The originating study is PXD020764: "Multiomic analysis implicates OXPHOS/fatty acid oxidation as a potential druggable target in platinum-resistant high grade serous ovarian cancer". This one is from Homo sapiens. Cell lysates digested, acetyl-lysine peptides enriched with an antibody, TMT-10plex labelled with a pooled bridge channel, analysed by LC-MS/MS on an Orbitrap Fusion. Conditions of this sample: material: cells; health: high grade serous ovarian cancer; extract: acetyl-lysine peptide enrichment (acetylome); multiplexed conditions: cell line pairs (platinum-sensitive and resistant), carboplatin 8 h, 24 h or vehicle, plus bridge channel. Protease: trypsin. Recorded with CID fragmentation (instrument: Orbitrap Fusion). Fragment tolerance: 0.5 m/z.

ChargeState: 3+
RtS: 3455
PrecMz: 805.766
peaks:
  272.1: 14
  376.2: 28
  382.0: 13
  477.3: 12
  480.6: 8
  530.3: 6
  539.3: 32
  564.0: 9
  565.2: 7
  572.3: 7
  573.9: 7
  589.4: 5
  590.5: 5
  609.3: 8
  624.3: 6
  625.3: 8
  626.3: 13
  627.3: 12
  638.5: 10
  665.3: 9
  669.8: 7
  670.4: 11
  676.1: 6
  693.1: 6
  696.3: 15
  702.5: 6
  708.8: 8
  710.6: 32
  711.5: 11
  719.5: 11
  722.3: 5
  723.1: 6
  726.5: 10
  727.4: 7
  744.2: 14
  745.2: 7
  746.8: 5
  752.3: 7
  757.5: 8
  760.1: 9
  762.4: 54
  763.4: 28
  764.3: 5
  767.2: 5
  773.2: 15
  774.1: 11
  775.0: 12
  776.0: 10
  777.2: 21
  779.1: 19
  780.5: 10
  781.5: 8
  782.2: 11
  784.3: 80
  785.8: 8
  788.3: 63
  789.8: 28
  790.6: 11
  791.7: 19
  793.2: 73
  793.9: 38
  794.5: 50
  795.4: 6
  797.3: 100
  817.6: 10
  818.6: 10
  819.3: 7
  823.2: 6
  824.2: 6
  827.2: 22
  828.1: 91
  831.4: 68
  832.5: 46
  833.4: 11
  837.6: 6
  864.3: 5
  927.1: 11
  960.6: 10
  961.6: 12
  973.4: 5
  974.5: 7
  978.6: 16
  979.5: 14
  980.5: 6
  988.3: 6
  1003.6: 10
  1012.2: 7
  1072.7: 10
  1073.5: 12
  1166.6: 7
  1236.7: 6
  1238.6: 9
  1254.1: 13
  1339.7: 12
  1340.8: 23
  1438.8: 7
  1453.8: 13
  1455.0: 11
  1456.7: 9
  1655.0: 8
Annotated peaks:
  376.2 y1
  382.0 y5(2+)
  477.3 y2
  539.3 y8(2+)
  573.9 y9-H2O(2+)
  626.3 b9(2+)
  638.5 y10-H2O(2+)
  665.3 y4
  669.8 b10(2+)
  696.3 y11(2+)
  710.6 b11-H2O(2+)
  719.5 b11(2+)
  762.4 y5
  763.4 y5+i
  777.2 b12(2+)
  793.2 y13(2+)
  831.4 b5
  832.5 b5+i
  978.6 y7
Likeliest peptide: (+229.16)-IAC(+57.02)K(+42.01)SPPPESVDTPTSTK(+229.16)
Est. probability: 99%
Mods: a TMT 6/10/11-plex tag on the N-terminus, carbamidomethylation on C3, acetylation on K4 and a TMT 6/10/11-plex tag on K18
Molecular formula: C99[13C]8H177N23[15N]2O35S
Theoretical neutral mass: 2414.2769 Da
Bonds covered: 10 of 17
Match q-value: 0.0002
Taxon: Homo sapiens
Neutral mass: 2414.276 Da
Stretches of unproven order: I1-S5, P8-E9, T15-S16